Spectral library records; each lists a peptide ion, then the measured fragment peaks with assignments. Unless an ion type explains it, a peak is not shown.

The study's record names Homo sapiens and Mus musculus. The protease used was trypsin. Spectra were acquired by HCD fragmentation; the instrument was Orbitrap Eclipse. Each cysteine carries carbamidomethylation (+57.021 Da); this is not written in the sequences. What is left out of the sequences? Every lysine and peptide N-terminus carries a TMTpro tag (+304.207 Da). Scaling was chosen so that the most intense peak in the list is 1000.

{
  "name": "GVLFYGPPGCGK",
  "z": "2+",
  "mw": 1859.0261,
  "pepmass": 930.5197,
  "m_z": [1286.65, 1139.58, 976.52, 941.54, 919.50, 884.52, 856.53, 822.45, 725.39, 721.46, 693.46, 668.37, 574.39, 546.39, 508.34, 469.19, 461.30, 460.25, 451.32, 433.31, 412.17, 372.13, 368.16, 362.24, 334.24, 315.11, 305.21, 261.16, 252.13, 155.08, 136.08, 120.08],
  "i": [44, 118, 361, 203, 628, 158, 120, 536, 154, 601, 263, 118, 914, 172, 211, 46, 1000, 48, 136, 491, 40, 32, 34, 754, 51, 30, 223, 28, 33, 96, 58, 48],
  "ion": ["y9", "y8", "y7", "b6", "y6", "b5", "a5", "y5", "y4", "b4", "a4", "y3", "b3", "a3", "y2", "int PPGCG", "b2", "y6 2+", "y1", "a2", "int PPGC", "int PGCG", "int FYG", "b1", "a1", "int PGC", "whole tag", "int LF", "int GPP", "int GP", "Y immonium", "F immonium"]
}
Estimated probability: 0.99

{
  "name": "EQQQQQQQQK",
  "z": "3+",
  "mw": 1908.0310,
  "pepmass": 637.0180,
  "m_z": [1074.55, 946.49, 918.50, 835.50, 818.43, 790.44, 707.44, 690.41, 690.37, 689.43, 673.35, 662.38, 579.38, 562.35, 562.32, 561.37, 544.31, 534.32, 451.32, 434.26, 406.26, 385.18, 305.21, 257.12],
  "i": [41, 155, 44, 56, 405, 110, 178, 169, 658, 84, 41, 193, 388, 251, 856, 80, 81, 129, 819, 1000, 101, 63, 373, 279],
  "ion": ["b6", "b5", "a5", "y4", "b4", "a4", "y3", "y3-NH3", "b3", "y3-H2O", "b3-NH3", "a3", "y2", "y2-NH3", "b2", "y2-H2O", "b2-H2O", "a2", "y1", "b1", "a1", "int QQQ", "whole tag", "int QQ"]
}
Estimated probability: 0.99